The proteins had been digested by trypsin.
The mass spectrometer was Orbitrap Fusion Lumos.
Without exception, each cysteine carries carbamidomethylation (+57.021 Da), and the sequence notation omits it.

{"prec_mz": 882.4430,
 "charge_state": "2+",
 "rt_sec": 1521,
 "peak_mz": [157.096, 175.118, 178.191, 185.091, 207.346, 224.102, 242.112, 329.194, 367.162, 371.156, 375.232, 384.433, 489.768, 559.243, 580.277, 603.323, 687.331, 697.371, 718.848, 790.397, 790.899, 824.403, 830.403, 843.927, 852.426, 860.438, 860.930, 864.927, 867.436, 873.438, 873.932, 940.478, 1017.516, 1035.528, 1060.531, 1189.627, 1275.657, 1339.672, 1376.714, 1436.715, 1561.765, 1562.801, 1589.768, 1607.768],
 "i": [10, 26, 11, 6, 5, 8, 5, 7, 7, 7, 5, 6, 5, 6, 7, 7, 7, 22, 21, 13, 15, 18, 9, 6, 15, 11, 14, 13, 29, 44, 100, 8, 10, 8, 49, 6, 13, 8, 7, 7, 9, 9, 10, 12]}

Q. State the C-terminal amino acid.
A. Arginine, i.e. R.

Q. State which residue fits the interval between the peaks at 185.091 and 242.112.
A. With a residue mass of 57.021, glycine (G) matches the gap of 57.021.

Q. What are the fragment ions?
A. a2 at 157.096; y1 at 175.118; b2 at 185.091; b3-H2O at 224.102; b3 at 242.112; b4 at 371.156; b6 at 559.243; y6 at 580.277; y11++ at 603.323; b7 at 687.331; y13++ at 697.371; y15++ at 790.397; y15++ iso1 at 790.899; y8 at 824.403; y16-NH3++ at 830.403; p-H2O++ at 873.438; p-NH3++ at 873.932; b9 at 940.478; y10-NH3 at 1060.531; y12-NH3 at 1275.657; y13-NH3 at 1376.714; y15-H2O at 1561.765; b16 at 1589.768

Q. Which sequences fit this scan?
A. SPGETSKPRPFAGGGYR, probability 99%

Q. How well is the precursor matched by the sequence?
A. Taking 882.4448 as the calculated m/z, the error equals -2.1 ppm.

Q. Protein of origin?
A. NSFL1 cofactor p47 (NSFL1C, Q9UNZ2), residues 140 to 156.

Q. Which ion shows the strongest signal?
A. Identity of m/z 873.932: p-NH3++ - the whole peptide after loss of ammonia.

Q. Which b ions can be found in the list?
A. b2, b3, b4, b6, b7, b9 and b16.